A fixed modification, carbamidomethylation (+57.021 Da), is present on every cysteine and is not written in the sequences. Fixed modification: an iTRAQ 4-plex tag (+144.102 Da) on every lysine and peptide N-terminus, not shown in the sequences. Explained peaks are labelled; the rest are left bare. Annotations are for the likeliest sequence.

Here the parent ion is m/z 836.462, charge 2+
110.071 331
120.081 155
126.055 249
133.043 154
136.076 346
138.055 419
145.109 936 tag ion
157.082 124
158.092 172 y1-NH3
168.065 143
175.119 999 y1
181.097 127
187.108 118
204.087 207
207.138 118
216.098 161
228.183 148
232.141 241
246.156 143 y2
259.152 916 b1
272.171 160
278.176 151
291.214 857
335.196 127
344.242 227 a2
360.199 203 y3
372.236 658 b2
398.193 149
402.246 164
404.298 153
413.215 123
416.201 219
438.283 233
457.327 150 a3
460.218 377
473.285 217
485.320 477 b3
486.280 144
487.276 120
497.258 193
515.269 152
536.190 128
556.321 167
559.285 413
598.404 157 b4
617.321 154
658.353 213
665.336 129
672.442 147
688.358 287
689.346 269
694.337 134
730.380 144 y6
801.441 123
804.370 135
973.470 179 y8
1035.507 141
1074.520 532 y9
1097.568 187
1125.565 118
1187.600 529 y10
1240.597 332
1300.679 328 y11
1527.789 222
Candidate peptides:
1. NILLTNEQLENAR | 99%
Formula: C68[13C]3H122N21[15N]O24; Theoretical neutral mass: 1670.9073 Da; Share of listed intensity explained: 41%; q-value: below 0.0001; From protein: Sideroflexin-1 (Sfxn1, Q99JR1); Species: Mus musculus; Neutral mass: 1670.909 Da; Stretches of unproven order: N6-E7, Q8-E10

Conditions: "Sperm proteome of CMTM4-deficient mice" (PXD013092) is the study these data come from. The sample comes from Mus musculus. Proteins were digested with trypsin. Note that the instrument was Q Exactive.